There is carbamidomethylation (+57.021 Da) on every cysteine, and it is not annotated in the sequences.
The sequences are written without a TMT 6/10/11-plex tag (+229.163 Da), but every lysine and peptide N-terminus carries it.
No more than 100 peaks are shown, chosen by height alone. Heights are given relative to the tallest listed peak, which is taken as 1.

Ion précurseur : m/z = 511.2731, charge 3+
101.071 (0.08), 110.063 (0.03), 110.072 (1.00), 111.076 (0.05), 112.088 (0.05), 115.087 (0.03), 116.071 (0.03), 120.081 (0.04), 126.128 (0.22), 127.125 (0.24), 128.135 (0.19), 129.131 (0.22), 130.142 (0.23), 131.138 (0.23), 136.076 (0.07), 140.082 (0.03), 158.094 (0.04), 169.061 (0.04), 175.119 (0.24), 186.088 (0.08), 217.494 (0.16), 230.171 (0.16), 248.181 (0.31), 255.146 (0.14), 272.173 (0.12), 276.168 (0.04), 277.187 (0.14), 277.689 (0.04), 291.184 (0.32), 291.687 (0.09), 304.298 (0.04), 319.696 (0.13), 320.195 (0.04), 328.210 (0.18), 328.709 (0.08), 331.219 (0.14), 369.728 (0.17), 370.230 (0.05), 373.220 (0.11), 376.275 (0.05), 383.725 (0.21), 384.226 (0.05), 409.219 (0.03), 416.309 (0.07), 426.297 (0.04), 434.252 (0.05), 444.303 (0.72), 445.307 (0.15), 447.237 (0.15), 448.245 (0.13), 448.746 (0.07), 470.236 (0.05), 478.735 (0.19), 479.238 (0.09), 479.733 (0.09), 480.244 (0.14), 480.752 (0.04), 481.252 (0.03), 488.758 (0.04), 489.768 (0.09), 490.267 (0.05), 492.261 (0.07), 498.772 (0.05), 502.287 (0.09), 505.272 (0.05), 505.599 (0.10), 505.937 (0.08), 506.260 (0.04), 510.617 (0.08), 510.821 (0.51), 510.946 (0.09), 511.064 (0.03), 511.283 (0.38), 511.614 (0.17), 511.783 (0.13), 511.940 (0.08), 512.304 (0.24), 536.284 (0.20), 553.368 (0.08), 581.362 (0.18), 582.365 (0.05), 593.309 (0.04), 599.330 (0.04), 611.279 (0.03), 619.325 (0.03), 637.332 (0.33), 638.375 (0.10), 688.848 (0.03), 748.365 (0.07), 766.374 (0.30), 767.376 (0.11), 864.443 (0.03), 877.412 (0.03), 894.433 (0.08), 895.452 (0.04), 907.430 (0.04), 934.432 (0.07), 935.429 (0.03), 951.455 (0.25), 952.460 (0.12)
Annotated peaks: 101.07 is immonium Q, 110.07 is immonium H, 111.08 is immonium H M+1, 112.09 is immonium R-NH3, 126.13 is reporter ion, 127.13 is reporter ion, 128.14 is reporter ion, 129.13 is reporter ion, 130.14 is reporter ion, 131.14 is reporter ion, 136.08 is immonium Y, 158.09 is y1-NH3, 175.12 is y1, 186.09 is internal-GQ, 230.17 is intact tag, 255.15 is y2-NH3, 272.17 is y2, 291.18 is b3²⁺, 291.69 is b3²⁺ M+1, 319.70 is b4²⁺, 320.20 is b4²⁺ M+1, 331.22 is b1, 373.22 is y3, 383.73 is b5²⁺, 384.23 is b5²⁺ M+1, 416.31 is a2, 426.30 is b2-H2O, 444.30 is b2, 445.31 is b2 M+1, 489.77 is b7-H2O²⁺, 490.27 is b7-H2O²⁺ M+1, 498.77 is b7²⁺, 505.27 is precursor-H2O³⁺, 505.60 is precursor-NH3³⁺, 505.94 is precursor-NH3³⁺ M+1, 536.28 is y4, 553.37 is a3, 581.36 is b3, 582.37 is b3 M+1, 619.33 is y5-H2O, 637.33 is y5, 748.37 is y6-H2O, 766.37 is y6, 767.38 is y6 M+1, 877.41 is y7-NH3, 894.43 is y7, 934.43 is y8-NH3, 935.43 is y8-NH3 M+1, 951.46 is y8, 952.46 is y8 M+1
Hits:
  TLHGQETYTPR | very high, 99%
Elemental formula: C64[13C]4H107N18[15N]O21 | Theoretical neutral mass: 1530.7993 Da | Precursor error: -1.2 ppm | Protein match: Protein misato homolog 1 (Msto1, A6J6B0) | Protein's organism: Rattus norvegicus | Residues whose order the peaks leave open: none

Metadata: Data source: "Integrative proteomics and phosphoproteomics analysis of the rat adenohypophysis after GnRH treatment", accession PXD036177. Derived from Rattus norvegicus. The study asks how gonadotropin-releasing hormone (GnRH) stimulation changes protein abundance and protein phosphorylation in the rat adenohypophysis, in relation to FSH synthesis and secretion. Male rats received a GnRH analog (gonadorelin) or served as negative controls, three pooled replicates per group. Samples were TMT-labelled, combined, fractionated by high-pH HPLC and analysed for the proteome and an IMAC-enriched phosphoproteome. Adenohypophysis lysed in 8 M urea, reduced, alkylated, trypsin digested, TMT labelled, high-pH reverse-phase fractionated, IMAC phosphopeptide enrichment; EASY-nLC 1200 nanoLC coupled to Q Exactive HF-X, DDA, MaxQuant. Sample conditions: material: adenohypophysis; multiplexed conditions: negative control and GnRH (gonadorelin) treated. The proteins were cleaved with trypsin. Note that fragmentation was by HCD.